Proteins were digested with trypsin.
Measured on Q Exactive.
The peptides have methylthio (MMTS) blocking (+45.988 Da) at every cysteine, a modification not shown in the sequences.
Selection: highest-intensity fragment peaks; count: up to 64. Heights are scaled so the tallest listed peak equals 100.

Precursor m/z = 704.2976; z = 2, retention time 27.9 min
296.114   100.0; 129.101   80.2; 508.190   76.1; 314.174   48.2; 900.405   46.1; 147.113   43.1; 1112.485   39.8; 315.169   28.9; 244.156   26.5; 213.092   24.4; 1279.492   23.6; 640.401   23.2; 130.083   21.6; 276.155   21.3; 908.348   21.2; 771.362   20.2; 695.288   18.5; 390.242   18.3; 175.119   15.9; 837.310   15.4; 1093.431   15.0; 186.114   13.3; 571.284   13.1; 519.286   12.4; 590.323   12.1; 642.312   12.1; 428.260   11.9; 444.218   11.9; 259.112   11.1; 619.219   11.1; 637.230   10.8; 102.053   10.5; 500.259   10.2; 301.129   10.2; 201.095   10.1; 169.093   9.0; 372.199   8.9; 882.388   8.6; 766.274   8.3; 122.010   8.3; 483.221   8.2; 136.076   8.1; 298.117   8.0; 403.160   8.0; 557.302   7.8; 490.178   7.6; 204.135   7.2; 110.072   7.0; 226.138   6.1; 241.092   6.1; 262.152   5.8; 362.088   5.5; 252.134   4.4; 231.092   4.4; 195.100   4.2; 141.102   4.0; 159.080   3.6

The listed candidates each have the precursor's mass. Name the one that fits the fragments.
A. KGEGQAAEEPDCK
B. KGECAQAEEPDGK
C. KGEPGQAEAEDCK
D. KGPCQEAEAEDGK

A; KGEGQAAEEPDCK. Match counts for b and y ions: 13 for A, 5 for B, 6 for C and 3 for D.

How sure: 0.99
Peak assignments: 129.101 (y1-H2O), 508.190 (y4), 900.405 (b9), 147.113 (y1), 1112.485 (b11), 315.169 (b3), 1279.492 (y12), 908.348 (y8), 771.362 (b8), 695.288 (precursor-H2O^2), 837.310 (y7), 1093.431 (y10), 571.284 (b6), 619.219 (y5-H2O), 637.230 (y5), 882.388 (b9-H2O), 766.274 (y6), 483.221 (b5-NH3), 490.178 (y4-H2O)